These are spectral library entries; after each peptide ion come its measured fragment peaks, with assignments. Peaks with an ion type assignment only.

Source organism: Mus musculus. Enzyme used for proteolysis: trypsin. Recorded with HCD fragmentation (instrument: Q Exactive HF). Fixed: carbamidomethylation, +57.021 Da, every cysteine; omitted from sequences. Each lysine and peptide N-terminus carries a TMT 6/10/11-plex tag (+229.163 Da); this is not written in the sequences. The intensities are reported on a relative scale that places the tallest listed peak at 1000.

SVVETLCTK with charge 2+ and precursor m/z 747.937
| 229.119 | 14 | "internal-VE"
| 230.171 | 1000 | "tag ion"
| 289.208 | 118 | "a1"
| 312.156 | 22 | "internal-VET-H2O"
| 317.202 | 471 | "b1"
| 330.167 | 21 | "internal-VET"
| 376.276 | 227 | "y1"
| 388.276 | 239 | "a2"
| 416.271 | 430 | "b2"
| 477.324 | 178 | "y2"
| 487.345 | 99 | "a3"
| 515.339 | 261 | "b3"
| 616.387 | 71 | "a4"
| 637.354 | 251 | "y3"
| 644.382 | 372 | "b4"
| 727.419 | 76 | "b5-H2O"
| 745.430 | 224 | "b5"
| 750.437 | 111 | "y4"
| 840.503 | 22 | "b6-H2O"
| 851.488 | 110 | "y5"
| 858.514 | 87 | "b6"
| 980.528 | 91 | "y6"
| 990.551 | 19 | "a7"
| 1018.542 | 52 | "b7"
| 1079.597 | 75 | "y7"
ID confidence: confident, 99%

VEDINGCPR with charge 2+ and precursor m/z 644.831
| 133.043 | 98 | "Imm-C(cam)"
| 158.092 | 144 | "y1-NH3"
| 172.072 | 78 | "internal-NG"
| 175.119 | 121 | "y1"
| 230.170 | 1000 | "tag ion"
| 245.077 | 45 | "internal-ED"
| 255.145 | 480 | "y2-NH3"
| 272.172 | 217 | "y2"
| 285.156 | 76 | "internal-ING"
| 301.243 | 192 | "a1"
| 329.238 | 127 | "b1"
| 415.175 | 36 | "y3-NH3"
| 432.203 | 30 | "y3"
| 458.281 | 140 | "b2"
| 489.222 | 31 | "y4"
| 573.308 | 663 | "b3"
| 586.240 | 86 | "y5-NH3"
| 603.264 | 31 | "y5"
| 686.391 | 122 | "b4"
| 716.351 | 500 | "y6"
| 800.435 | 88 | "b5"
| 831.377 | 130 | "y7"
| 857.457 | 89 | "b6"
| 960.419 | 113 | "y8"
ID confidence: confident, 99%

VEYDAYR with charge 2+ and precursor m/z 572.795
| 136.076 | 951 | "Imm-Y"
| 158.093 | 375 | "y1-NH3"
| 175.119 | 971 | "y1"
| 207.113 | 168 | "internal-AY-CO"
| 230.170 | 1000 | "tag ion"
| 235.108 | 45 | "internal-AY"
| 279.098 | 47 | "internal-YD"
| 301.243 | 207 | "a1"
| 321.156 | 253 | "y2-NH3"
| 329.238 | 171 | "b1"
| 338.182 | 45 | "y2"
| 350.134 | 97 | "internal-YDA"
| 390.129 | 100 | "internal-EYD-H2O"
| 392.193 | 43 | "y3-NH3"
| 408.140 | 38 | "internal-EYD"
| 409.219 | 754 | "y3"
| 430.286 | 36 | "a2"
| 458.281 | 390 | "b2"
| 507.219 | 33 | "y4-NH3"
| 524.246 | 29 | "y4"
| 593.350 | 46 | "a3"
| 621.344 | 102 | "b3"
| 687.310 | 129 | "y5"
| 736.372 | 732 | "b4"
| 779.416 | 28 | "a5"
| 807.411 | 208 | "b5"
| 816.351 | 89 | "y6"
ID confidence: confident, 99%